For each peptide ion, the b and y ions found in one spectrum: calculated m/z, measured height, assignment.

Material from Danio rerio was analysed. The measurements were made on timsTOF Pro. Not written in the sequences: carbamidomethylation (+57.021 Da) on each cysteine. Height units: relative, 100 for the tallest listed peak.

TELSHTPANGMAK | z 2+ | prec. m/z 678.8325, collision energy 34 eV
231.098 <26%> b2
344.182 <38%> b3
349.190 <11%> y3
406.212 <66%> y4
431.214 <58%> b4
520.255 <18%> y5
568.273 <58%> b5
591.292 <9%> y6
669.320 <62%> b6
688.345 <100%> y7
789.392 <50%> y8
837.410 <10%> b8
926.451 <61%> y9
1008.474 <54%> b10
1013.483 <43%> y10
1126.567 <19%> y11
1139.515 <10%> b11
1210.552 <18%> b12

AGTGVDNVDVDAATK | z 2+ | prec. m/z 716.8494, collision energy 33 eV
230.114 <26%> b3
248.160 <42%> y2
287.135 <7%> b4
319.198 <33%> y3
386.203 <38%> b5
390.235 <17%> y4
501.230 <30%> b6
505.262 <22%> y5
604.330 <44%> y6
615.273 <12%> b7
714.342 <32%> b8
719.357 <100%> y7
818.425 <34%> y8
829.369 <32%> b9
928.437 <20%> b10
932.468 <25%> y9
1047.495 <39%> y10
1114.501 <6%> b12
1146.564 <13%> y11
1185.538 <14%> b13
1203.585 <22%> y12

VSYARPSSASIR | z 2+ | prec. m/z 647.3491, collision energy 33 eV
288.203 <97%> y2
350.171 <63%> b3
375.235 <37%> y3
421.208 <14%> b4
446.272 <100%> y4
533.304 <31%> y5
577.309 <91%> b5
620.336 <40%> y6
717.389 <78%> y7
761.394 <14%> b7
848.426 <14%> b8
873.490 <32%> y8
1006.495 <57%> b10
1119.579 <15%> b11

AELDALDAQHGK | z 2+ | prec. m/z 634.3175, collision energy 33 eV
201.087 <5%> b2
314.171 <22%> b3
341.193 <94%> y3
429.198 <29%> b4
469.252 <25%> y4
500.235 <28%> b5
540.289 <41%> y5
613.319 <26%> b6
655.316 <100%> y6
728.346 <17%> b7
768.400 <38%> y7
799.383 <9%> b8
839.437 <50%> y8
927.442 <4%> b9
954.464 <50%> y9
1064.501 <16%> b10
1067.548 <26%> y10